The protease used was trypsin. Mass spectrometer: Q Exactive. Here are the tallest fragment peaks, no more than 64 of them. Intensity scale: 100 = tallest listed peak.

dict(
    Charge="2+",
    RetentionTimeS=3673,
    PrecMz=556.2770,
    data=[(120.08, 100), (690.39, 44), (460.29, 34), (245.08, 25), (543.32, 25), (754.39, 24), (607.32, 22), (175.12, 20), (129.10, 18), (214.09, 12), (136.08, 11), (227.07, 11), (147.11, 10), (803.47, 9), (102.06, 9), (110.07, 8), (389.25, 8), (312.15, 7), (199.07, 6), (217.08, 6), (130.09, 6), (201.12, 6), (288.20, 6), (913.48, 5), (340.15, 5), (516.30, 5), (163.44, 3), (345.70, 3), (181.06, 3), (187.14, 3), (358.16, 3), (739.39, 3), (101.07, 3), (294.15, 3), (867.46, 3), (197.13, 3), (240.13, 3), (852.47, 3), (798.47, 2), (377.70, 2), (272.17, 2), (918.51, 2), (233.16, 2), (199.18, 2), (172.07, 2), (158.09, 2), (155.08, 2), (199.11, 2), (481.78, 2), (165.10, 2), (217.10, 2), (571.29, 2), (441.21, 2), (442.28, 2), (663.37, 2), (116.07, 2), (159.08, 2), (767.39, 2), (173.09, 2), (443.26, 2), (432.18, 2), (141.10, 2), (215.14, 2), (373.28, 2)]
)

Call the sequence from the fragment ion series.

The precursor is at m/z 556.2770, its charge is 2+, and its neutral mass is 1110.539 Da.

From a start of water plus a proton (19.018), the y ions read from the C-terminal end:
y1 175.12: +156.10 = R
y2 288.20: +113.08 = L/I
y3 389.25: +101.05 = T
y4 460.29: +71.04 = A
y5 607.32: +147.03 = M(+15.99)
y6 754.39: +147.07 = F
y7 867.46: +113.07 = L/I
Step from the last y ion to MH+: 244.09 = maybe D + E, or M(+15.99) + P; order not shown

b ladder from the N-terminus, baseline proton = 1.007:
b2 245.08: +244.07 = maybe D + E, or M(+15.99) + P; order not shown
b3 358.16: +113.08 = L/I

Result: <gap 244.07>LFM[Oxidation]ATLR, incomplete where a mass is shown. L is written for L/I.

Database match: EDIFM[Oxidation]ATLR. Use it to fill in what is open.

244.07: ED, 244.070 by calculation
The whole peptide comes to 1110.538 Da, against 1110.539 measured.

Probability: 99%
Fragment assignments: a1 at 102.06, F immonium at 120.08, AT-H2O internal at 155.08, y1-NH3 at 158.09, AT internal at 173.09, y1 at 175.12, TL-CO internal at 187.14, TL-H2O internal at 197.13, TL internal at 215.14, a2 at 217.08, b2-H2O at 227.07, b2 at 245.08, y2 at 288.20, b3-H2O at 340.15, y6-CH4SO²⁺ at 345.70, b3 at 358.16, y6²⁺ at 377.70, y3 at 389.25, y4-NH3 at 443.26, y4 at 460.29, y5-CH4SO at 543.32, y5 at 607.32, y6-CH4SO at 690.39, y6 at 754.39, y7 at 867.46